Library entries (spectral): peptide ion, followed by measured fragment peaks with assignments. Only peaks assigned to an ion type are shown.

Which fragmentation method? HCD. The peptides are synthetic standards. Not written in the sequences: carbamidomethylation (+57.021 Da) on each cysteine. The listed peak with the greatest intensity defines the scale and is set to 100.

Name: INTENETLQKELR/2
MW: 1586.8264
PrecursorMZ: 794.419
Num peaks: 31
175.119 23 y1
211.108 4 b2-NH3
216.098 4 internal-NT
228.134 22 b2
288.203 25 y2
311.172 5 b3-H2O
329.182 10 b3
417.245 17 y3
440.212 7 b4-H2O
458.220 6 b4
545.340 15 y4
565.815 9 y9++
621.329 4 y10-H2O++
630.332 12 y10++
671.853 7 y11-H2O++
672.348 13 y11-NH3++
673.394 16 y5
680.857 64 y11++
701.311 6 b6
728.877 9 y12-H2O++
729.369 15 y12-NH3++
737.879 54 y12++
784.351 5 b7-H2O
785.903 100 precursor-NH3++
887.532 26 y7
1016.571 14 y8
1113.591 5 y9-NH3
1130.616 31 y9
1259.661 15 y10
1300.637 9 b11
1360.712 19 y11
Est. probability: 99%

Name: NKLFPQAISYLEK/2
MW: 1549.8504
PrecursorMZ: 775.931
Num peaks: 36
129.102 38 y1-H2O
130.086 4 y1-NH3
136.076 5 immonium Y
147.113 9 y1
225.134 9 b2-H2O
226.118 49 b2-NH3
243.145 54 b2
258.144 11 y2-H2O
276.154 9 y2
297.155 23 internal-PQA
328.233 3 a3
338.218 38 b3-H2O
339.200 13 b3-NH3
356.229 67 b3
364.187 5 internal-ISY
373.186 5 internal-FPQ
410.239 21 internal-PQAI
444.222 5 internal-FPQA
475.301 9 a4
485.287 5 b4-H2O
486.272 8 b4-NH3
497.272 6 internal-PQAIS
503.297 44 b4
524.787 7 y9++
552.302 13 y4
639.334 32 y5
660.334 8 internal-PQAISY
752.420 11 y6
767.422 3 precursor-NH3++
823.456 13 y7
951.512 5 y8
1030.555 4 y9-H2O
1048.566 100 y9
1162.630 3 b10
1195.634 47 y10
1308.718 19 y11
Est. probability: 99%

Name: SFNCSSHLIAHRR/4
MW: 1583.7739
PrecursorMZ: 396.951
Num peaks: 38
110.071 38 immonium H
112.087 6 immonium R-NH3
120.081 100 immonium F
133.043 7 immonium C(cam)
157.108 3 y1-H2O
158.093 4 y1-NH3
175.119 35 y1
197.103 4 internal-SH-CO
207.113 92 a2
217.097 5 b2-H2O
223.155 8 internal-HL-CO
225.098 13 internal-SH
251.150 5 internal-HL
270.161 7 y4++
275.080 3 internal-NC
301.519 6 y7+++
312.130 8 internal-SSH
326.704 12 y5++
338.182 5 internal-SHL
365.203 3 internal-AHR
383.249 23 y6++
425.212 4 internal-SSHL
443.261 6 y7-NH3++
451.253 7 y3-NH3
451.776 17 y7++
478.291 5 internal-IAHR
486.283 3 y8-H2O++
486.776 3 y8-NH3++
495.291 22 y8++
522.291 17 y4-NH3
529.802 3 y9-H2O++
530.298 6 y9-NH3++
538.807 22 y9++
618.824 9 y10++
635.373 16 y5-NH3
652.404 6 y5
748.457 11 y6-NH3
765.477 3 y6
Est. probability: 99%

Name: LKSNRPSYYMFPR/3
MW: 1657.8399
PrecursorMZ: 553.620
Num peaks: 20
120.081 8 immonium F
136.076 9 immonium Y
175.119 7 y1
255.144 4 y2-NH3
272.171 4 y2
330.179 2 internal-KSN
358.181 3 internal-SNR
419.240 4 y3
515.927 7 y12+++
547.619 3 precursor-H2O+++
547.950 5 precursor-NH3+++
550.277 6 y4
665.822 6 y10++
700.331 3 y11-H2O++
709.337 100 y11++
713.347 3 y5
764.375 3 y12-H2O++
764.871 4 y12-NH3++
773.386 25 y12++
1060.491 7 y8
Est. probability: 99%

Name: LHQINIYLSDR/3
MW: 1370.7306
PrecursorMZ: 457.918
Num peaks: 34
136.076 50 immonium Y
175.119 7 y1
200.140 1 internal-IN-CO
228.134 1 internal-IN
245.635 5 y4++
249.160 6 internal-IY-CO
251.150 3 b2
277.154 4 internal-IY
290.146 3 y2
303.672 15 b5++
327.166 12 y5++
351.701 4 b6-NH3++
356.193 2 internal-QIN
360.213 8 b6++
377.178 49 y3
379.212 5 b3
383.709 1 y6++
433.235 2 b7-NH3++
441.744 5 b7++
452.241 3 precursor-NH3+++
464.296 1 a4
472.252 1 y4-H2O
490.262 100 y4
492.291 6 b4
578.340 2 a5
589.313 2 b5-NH3
606.336 45 b5
653.325 52 y5
691.427 2 a6
702.394 3 b6-NH3
719.420 61 b6
766.412 5 y6
865.463 3 b7-NH3
882.482 11 b7
Est. probability: 99%